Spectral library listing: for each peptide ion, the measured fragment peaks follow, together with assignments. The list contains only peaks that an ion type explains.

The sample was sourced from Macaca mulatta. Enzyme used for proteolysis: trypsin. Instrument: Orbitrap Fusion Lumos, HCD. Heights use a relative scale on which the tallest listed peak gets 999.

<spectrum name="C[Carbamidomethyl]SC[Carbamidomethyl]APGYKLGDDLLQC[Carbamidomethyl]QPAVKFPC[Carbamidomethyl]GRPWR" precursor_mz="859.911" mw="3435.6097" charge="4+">
<mz_array>220.07 248.07 289.10 318.15 390.09 408.10 446.24 479.14 490.93 602.31 687.36 735.90 791.41 799.92 879.94 943.97 986.83 1000.51 1001.01 1010.51 1057.05 1057.56 1114.57 1257.13 1437.62 1550.69</mz_array>
<intensity_array>126 197 85 71 161 311 124 240 103 76 89 999 139 194 558 424 376 190 260 232 77 113 86 155 103 109</intensity_array>
<annotation>"a2" "b2" "QC[Carbamidomethyl] internal" "PGY internal" "b3-H2O" "b3" "PGYK internal" "b4" "y12+++" "y9++" "y11++" "y12++" "y13-NH3++" "y13++" "y14++" "y15++" "y25+++" "y16++" "y16++ 13C" "y26+++" "y17++" "y17++ 13C" "y18++" "y21++" "b13" "b14"</annotation>
</spectrum>
ID confidence: 0.99

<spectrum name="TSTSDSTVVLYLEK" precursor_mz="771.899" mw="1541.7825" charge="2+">
<mz_array>136.08 161.09 171.08 189.09 552.30 665.39 764.46 863.52 964.57 1051.61 1166.63</mz_array>
<intensity_array>999 601 462 592 865 853 827 567 566 596 622</intensity_array>
<annotation>"immonium Y" "a2" "b2-H2O" "b2" "y4" "y5" "y6" "y7" "y8" "y9" "y10"</annotation>
</spectrum>
ID confidence: 0.99

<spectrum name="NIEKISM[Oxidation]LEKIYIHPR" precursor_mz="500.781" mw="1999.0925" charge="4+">
<mz_array>175.12 200.14 228.13 272.17 409.23 496.53 522.32 548.65 548.98 584.84 591.67 592.00 685.38 701.88 758.42 758.92 798.47</mz_array>
<intensity_array>173 999 141 527 249 116 189 113 154 147 170 220 496 242 276 315 233</intensity_array>
<annotation>"y1" "a2" "b2" "y2" "y3" "precursor-NH3++++" "y4" "y13+++" "y13+++ 13C" "y9++" "y14+++" "y14+++ 13C" "b6" "y11++" "y12++" "y12++ 13C" "y6"</annotation>
</spectrum>
ID confidence: 0.99